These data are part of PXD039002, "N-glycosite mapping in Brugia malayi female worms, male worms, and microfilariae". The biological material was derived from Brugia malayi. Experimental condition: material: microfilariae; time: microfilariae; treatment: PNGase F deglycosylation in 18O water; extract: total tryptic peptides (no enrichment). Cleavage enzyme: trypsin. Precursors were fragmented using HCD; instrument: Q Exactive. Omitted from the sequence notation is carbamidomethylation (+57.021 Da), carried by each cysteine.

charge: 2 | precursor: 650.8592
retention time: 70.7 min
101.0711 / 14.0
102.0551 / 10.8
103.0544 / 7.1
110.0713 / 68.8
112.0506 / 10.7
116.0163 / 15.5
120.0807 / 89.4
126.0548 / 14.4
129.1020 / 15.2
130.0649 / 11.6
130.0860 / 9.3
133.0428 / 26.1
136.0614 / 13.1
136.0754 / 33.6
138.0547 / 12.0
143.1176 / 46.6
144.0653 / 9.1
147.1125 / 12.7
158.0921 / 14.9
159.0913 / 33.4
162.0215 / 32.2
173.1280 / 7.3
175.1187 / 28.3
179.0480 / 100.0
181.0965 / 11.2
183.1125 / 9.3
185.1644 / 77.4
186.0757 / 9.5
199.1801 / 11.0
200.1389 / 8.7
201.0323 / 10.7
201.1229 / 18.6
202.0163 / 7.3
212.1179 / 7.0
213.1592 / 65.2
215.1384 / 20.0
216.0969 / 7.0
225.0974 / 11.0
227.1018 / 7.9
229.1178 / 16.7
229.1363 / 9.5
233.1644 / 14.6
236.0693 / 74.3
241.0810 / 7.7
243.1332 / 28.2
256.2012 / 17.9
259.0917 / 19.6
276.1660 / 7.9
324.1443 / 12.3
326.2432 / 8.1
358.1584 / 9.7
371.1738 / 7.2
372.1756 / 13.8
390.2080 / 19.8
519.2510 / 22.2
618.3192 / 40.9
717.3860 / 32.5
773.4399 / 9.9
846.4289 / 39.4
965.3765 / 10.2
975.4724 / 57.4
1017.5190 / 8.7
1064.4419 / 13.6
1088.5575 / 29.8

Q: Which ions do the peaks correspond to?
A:
102.0551 imm. E
158.0921 y1-NH3
175.1187 y1
185.1644 a2
213.1592 b2
276.1660 y2
326.2432 b3
358.1584 int(EEV)
372.1756 int(IEE)
390.2080 y3
519.2510 y4
618.3192 y5
717.3860 y6
846.4289 y7
975.4724 y8
1088.5575 y9

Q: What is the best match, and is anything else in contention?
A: VLIEEVVENTR (prob. 99%)